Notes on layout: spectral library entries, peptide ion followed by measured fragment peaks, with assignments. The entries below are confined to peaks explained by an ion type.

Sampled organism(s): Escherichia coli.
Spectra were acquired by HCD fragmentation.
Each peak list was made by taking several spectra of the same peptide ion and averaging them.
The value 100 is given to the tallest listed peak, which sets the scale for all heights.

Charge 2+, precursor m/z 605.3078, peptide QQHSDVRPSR
1035.497|3 [b9]
953.491|6 [y8]
936.464|7 [y8-NH3]
851.410|4 [b7]
834.386|3 [b7-NH3]
816.435|5 [y7]
799.406|7 [y7-NH3]
729.400|2 [y6]
712.374|3 [y6-NH3]
614.373|38 [y5]
597.348|9 [y5-NH3]
596.796|100 [precursor-NH3^2+]
596.357|3 [y5-H2O]
596.303|62 [precursor-H2O^2+]
596.244|11 [b5]
579.215|18 [b5-NH3]
578.232|14 [b5-H2O]
541.278|4 [y9^2+]
518.747|3 [b9^2+ 13C]
518.253|3 [b9^2+]
477.249|17 [y8^2+]
468.737|6 [y8-NH3^2+]
464.189|3 [b4-NH3]
394.183|5 [b3]
377.156|6 [b3-NH3]
376.172|4 [b3-H2O]
359.203|19 [y3]
340.125|7 [HSD internal]
307.690|9 [y5^2+]
257.124|4 [b2]
240.098|5 [b2-NH3]
239.114|12 [b2-H2O]
175.119|16 [y1]
157.109|4 [y1-H2O]
112.087|7 [imm(R-NH3)]
110.072|22 [imm(H)]
101.071|4 [a1]
84.045|3 [imm(Q-NH3)]
Conf.: 0.99